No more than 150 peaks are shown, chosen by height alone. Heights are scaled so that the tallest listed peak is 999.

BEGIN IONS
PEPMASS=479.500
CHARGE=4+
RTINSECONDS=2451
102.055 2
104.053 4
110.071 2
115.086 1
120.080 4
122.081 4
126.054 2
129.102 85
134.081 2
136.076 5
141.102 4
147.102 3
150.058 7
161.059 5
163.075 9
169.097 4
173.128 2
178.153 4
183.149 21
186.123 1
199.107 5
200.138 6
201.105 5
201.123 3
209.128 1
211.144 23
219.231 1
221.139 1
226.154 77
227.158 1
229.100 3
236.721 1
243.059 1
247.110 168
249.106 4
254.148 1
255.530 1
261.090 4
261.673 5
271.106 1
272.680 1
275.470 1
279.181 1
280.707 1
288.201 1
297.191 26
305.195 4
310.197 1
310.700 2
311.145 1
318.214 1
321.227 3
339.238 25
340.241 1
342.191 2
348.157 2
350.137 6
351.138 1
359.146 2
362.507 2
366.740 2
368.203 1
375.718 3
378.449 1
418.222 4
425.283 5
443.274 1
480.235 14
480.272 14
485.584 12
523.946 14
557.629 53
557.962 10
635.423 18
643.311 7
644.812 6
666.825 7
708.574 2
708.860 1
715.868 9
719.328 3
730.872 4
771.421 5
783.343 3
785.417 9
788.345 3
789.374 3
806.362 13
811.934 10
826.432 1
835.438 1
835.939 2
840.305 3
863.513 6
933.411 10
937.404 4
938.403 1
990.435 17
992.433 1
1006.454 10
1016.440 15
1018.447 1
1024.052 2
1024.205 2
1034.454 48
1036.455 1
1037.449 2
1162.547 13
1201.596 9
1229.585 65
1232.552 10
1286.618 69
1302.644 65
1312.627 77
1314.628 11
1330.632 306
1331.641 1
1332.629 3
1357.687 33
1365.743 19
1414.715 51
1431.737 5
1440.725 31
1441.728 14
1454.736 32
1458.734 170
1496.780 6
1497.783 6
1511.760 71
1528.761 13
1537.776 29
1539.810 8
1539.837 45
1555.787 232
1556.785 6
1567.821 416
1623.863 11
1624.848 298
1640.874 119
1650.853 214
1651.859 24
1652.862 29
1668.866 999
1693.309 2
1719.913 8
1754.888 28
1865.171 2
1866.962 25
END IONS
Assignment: LPKPAKPMSQMRMATPM - 90%
Explained intensity: 51%
Cleavages seen: 10 of 16
Observed mass: 1913.971 Da
Order taken from the database: L1-P2, P4-K6, S9-R12
Ion assignments: 150.058 is y1 | 247.110 is y2 | 348.157 is y3 | 211.144 is b2 | 339.238 is b3 | 635.423 is b6 | 318.214 is b6^2 | 366.740 is b7^2 | 863.513 is b8 | 1365.743 is b12 | 1496.780 is b13 | 1567.821 is b14 | 1668.866 is b15 | 229.100 is y2-18 | 1034.454 is y9-18 | 321.227 is b3-18 | 1650.853 is b15-18 | 826.432 is b15-17^2 | 183.149 is a2 | 1640.874 is a15 | 141.102 is internal PA-28 | 169.097 is internal PA | 199.107 is internal TP | 200.138 is internal AK | 226.154 is internal PK | 297.191 is internal KPA | 425.283 is internal KPAK | 104.053 is immonium M | 227.158 is internal PK M+1 | 340.241 is b3 M+1 | 1497.783 is b13 M+1 | 1651.859 is b15-18 M+1 | 1652.862 is b15-18 M+2

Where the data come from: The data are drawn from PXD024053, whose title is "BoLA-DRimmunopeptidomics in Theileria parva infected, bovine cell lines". Species: Bos taurus. No protease step here; the peptides were measured undigested.